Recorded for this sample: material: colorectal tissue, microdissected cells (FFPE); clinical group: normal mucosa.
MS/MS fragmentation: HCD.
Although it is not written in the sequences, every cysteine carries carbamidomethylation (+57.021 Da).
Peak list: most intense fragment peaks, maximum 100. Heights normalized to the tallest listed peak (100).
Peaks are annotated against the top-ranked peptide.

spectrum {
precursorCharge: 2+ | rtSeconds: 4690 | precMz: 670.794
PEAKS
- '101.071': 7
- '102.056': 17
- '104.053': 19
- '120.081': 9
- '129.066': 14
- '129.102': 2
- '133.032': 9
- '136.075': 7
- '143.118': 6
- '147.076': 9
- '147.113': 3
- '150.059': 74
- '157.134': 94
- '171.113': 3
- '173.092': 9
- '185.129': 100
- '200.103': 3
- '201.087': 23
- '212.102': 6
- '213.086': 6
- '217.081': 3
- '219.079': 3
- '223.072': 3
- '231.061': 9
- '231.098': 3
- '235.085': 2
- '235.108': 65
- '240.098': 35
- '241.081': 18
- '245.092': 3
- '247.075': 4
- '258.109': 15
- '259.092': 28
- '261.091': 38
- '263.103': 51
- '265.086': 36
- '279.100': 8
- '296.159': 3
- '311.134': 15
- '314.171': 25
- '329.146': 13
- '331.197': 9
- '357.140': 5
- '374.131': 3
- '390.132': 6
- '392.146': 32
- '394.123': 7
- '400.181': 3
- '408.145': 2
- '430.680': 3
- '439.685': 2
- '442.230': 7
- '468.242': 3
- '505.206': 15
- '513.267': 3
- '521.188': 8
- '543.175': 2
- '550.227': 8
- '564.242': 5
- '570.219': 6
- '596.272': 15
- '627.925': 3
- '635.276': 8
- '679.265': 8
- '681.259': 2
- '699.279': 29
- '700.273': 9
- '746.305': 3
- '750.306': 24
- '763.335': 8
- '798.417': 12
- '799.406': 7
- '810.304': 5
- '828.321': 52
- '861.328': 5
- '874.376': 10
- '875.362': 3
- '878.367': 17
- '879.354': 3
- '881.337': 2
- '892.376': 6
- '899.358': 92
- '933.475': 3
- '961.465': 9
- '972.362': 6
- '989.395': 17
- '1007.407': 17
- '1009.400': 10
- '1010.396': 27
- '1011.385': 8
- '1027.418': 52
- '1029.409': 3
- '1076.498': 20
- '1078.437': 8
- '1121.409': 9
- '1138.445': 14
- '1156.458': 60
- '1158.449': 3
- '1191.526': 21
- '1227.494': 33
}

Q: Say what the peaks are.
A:
b2: 185.129
a2: 157.134
y7: 899.358
y1: 150.059
y9: 1156.458
y6: 828.321
y8: 1027.418
y2: 265.086
internal EQ-H2O: 240.098
y10: 1227.494
y5: 699.279
y8-NH3: 1010.396
b3: 314.171
internal AE: 201.087
b10: 1191.526
b9: 1076.498
imm. M: 104.053
imm. E: 102.056
internal AEQ-H2O: 311.134
b10 2+: 596.272
y8-H2O 2+: 505.206
internal EQ: 258.109
y9-H2O: 1138.445
internal AEQ: 329.146
b7: 798.417
y8-H2O: 1009.400
internal DD: 231.061
internal AE-CO: 173.092
internal YD: 279.100
internal RYDD: 550.227
imm. Y: 136.075
imm. Q: 101.071
b4: 442.230
internal YDD: 394.123
y9-NH3 2+: 570.219
y6-H2O: 810.304
internal ERYD: 564.242
y2-H2O: 247.075
internal AEQA: 400.181
b5: 513.267
internal QA: 200.103
b3-H2O: 296.159
y4: 543.175

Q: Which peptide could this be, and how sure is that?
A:
  LAEQAERYDDM (almost certain, 99%)

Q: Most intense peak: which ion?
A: That peak, m/z 185.129, is b2: the first 2 residues (LA), charge 1+.

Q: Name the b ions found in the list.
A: b2, b3, b4, b5, b7, b9 and b10.